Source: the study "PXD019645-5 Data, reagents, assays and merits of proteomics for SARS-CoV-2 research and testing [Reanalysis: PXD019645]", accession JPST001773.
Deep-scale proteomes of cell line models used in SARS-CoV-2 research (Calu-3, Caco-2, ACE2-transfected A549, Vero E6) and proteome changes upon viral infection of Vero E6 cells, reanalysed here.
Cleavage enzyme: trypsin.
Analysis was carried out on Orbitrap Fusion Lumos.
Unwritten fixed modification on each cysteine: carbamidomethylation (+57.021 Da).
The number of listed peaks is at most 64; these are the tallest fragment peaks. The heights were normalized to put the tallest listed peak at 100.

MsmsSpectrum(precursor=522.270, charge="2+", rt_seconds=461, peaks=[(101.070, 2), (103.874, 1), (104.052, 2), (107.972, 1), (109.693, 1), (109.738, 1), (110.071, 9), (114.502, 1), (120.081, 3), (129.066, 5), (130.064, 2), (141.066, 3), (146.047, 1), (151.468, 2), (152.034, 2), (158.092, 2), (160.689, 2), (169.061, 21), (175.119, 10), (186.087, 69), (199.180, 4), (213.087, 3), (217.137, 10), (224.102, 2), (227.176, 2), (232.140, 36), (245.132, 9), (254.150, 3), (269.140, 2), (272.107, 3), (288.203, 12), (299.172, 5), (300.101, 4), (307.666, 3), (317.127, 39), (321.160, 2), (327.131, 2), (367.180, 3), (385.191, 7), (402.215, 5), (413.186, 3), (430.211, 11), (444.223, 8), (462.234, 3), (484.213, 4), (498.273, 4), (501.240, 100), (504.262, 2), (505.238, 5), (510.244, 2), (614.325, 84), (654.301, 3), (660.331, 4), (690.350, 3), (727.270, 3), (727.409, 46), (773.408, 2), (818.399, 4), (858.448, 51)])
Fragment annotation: 101.070 (Q immonium), 104.052 (M immonium), 158.092 (a2), 169.061 (b2-NH3), 175.119 (y1), 186.087 (b2), 199.180 (internal LI-CO), 213.087 (internal PD), 217.137 (internal ML-CO), 227.176 (internal LI), 232.140 (y2), 245.132 (internal ML), 300.101 (b3-NH3), 307.666 (y6++), 317.127 (b3), 327.131 (internal GPDG), 402.215 (a4), 413.186 (b4-NH3), 430.211 (b4), 444.223 (y4), 484.213 (y5-NH3), 501.240 (y5), 614.325 (y6), 727.409 (y7), 858.448 (y8)
Putative peptide: GQMLIGPDGR - 0.99
PTMs: none | Calculated monoisotopic mass: 1042.5230 Da | Share of listed intensity explained: 83% | Bonds covered: 7 of 9 | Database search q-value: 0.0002 | Residues the ladder does not order: G1-Q2, P7-D8